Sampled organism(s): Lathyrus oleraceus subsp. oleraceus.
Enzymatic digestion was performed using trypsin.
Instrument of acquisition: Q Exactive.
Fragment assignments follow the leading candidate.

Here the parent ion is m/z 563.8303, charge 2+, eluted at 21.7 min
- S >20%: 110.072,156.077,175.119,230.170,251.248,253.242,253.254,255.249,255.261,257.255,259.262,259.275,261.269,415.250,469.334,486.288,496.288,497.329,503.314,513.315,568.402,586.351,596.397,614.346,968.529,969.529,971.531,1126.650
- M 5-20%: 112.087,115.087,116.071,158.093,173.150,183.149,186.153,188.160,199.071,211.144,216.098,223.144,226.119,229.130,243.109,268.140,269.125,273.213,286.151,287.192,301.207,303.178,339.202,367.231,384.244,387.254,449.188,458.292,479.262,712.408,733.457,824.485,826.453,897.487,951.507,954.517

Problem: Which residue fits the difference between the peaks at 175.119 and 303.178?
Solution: Difference 128.059, in line with glutamine (Q) (residue mass 128.059).

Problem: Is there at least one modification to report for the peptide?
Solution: Yes; a TMT 6/10/11-plex tag on the N-terminus.

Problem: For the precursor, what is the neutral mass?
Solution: Taking the proton mass 1.00728 off the m/z and then multiplying by 2 gives 1125.646 Da.

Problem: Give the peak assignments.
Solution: b4 614.346, prec 1126.650, cleaved tag 230.170, y1 175.119, b3 486.288, b2 415.250, y4-NH3 496.288, y4 513.315, a4 586.351, b1 301.207, a1 273.213, y2-NH3 286.151, a3 458.292, int(QPL) 339.202, y7 826.453, y1-NH3 158.093, y6 712.408, b6 824.485, imm. R-NH3 112.087, y2 303.178, a2 387.254

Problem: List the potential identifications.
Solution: [+229.1629]-ANAQPLQR
Certainty: 0.99